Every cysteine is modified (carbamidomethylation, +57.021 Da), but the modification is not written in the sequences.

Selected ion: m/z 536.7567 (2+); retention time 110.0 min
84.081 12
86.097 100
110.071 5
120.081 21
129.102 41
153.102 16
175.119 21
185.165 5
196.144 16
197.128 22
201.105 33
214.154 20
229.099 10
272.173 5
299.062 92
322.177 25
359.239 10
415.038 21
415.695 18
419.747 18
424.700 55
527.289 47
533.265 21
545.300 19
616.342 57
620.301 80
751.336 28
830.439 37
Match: [Gln->pyro-Glu]-QLPMSGTAER
Reliability: 0.99
Modified residues: cyclisation to pyroglutamate on the N-terminus
Elemental formula: C44H73N13O16S
Mass error: -2.8 ppm
Source protein: Dehydrogenase (PP_1663, Q88MB1)
Protein's organism: Pseudomonas putida
Order not fixed by the main ion series: Q1-L2, G6-E9
Peaks accounted for: [(86.097, "L/I immonium"), (175.119, "y1"), (197.128, "a2"), (201.105, "internal PM-CO"), (229.099, "internal PM"), (322.177, "b3"), (415.695, "y8-H2O++"), (424.700, "y8++"), (533.265, "y5"), (620.301, "y6"), (751.336, "y7")]

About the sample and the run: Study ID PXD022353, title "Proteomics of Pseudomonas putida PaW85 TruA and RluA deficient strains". Sample species: Pseudomonas putida KT2440. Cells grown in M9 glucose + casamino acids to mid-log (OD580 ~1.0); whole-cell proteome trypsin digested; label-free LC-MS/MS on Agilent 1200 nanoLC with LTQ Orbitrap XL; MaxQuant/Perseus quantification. Conditions of this sample: strain: PaW85 (KT2440 isogenic); material: whole cells; genotype: truA deletion; medium: M9 glucose + casamino acids; time: mid-log phase. Digestion of the proteins employed trypsin. Recorded on LTQ Orbitrap XL.